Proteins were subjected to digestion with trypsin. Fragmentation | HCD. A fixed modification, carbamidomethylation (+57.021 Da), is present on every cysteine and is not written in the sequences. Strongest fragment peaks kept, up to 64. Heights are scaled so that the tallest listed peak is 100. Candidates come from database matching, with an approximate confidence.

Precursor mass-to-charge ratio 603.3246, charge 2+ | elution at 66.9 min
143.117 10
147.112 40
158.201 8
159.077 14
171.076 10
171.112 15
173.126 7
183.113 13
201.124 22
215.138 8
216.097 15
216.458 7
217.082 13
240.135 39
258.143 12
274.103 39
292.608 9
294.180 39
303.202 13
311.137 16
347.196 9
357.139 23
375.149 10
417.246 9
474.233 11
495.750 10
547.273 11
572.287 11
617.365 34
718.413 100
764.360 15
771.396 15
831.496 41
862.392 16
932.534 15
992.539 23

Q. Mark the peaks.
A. {"147.112": "y1 +K", "303.202": "y3 +GV", "417.246": "y4 +N", "617.365": "y6 +SI", "718.413": "y7 +T", "831.496": "y8 +I", "932.534": "y9 +T", "159.077": "b2 +TG", "274.103": "b3 +D", "375.149": "b4 +T", "357.139": "b4-H2O", "771.396": "b8-H2O", "183.113": "internal SI-H2O", "201.124": "internal SI", "215.138": "internal TI", "217.082": "internal DT"}

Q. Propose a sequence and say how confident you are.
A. TGDTITSINGVK [high, 99%]

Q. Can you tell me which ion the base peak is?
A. m/z 718.413 is y7: the last 7 residues (TSINGVK), charge 1+.

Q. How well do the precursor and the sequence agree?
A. Theoretical m/z = 603.3222, thus error = +3.9 ppm.